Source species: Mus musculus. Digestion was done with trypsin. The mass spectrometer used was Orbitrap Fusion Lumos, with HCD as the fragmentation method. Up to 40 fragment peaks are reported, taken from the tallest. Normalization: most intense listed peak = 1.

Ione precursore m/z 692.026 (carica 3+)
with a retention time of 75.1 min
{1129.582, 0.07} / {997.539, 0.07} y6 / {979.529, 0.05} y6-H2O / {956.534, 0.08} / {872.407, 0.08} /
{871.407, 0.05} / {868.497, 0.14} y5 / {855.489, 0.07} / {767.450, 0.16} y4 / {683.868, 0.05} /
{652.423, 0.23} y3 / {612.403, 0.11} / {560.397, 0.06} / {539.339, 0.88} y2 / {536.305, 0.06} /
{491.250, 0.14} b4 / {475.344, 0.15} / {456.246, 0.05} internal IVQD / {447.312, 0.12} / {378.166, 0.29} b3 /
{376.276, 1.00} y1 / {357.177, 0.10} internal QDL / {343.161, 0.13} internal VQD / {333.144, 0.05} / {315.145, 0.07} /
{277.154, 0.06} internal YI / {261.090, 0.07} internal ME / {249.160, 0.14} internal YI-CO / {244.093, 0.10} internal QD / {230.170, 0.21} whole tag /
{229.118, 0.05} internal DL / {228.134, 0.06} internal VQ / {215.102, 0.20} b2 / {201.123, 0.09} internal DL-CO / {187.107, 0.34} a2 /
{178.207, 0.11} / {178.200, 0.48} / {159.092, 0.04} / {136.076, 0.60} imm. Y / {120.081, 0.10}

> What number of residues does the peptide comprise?
Peptide length = 15 residues.

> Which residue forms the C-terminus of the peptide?
K, lysine.

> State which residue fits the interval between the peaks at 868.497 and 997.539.
The residue matching the gap of 129.042 is glutamate (E), residue mass 129.043.

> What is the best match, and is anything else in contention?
{"DVYIVQDLMETDLYK(+229.16)": 0.99}

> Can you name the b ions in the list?
b2, b3 and b4.

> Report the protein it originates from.
Mitogen-activated protein kinase 1 (Mapk1, P63085), residues 98 to 112; number of other genes with the same peptide: 2.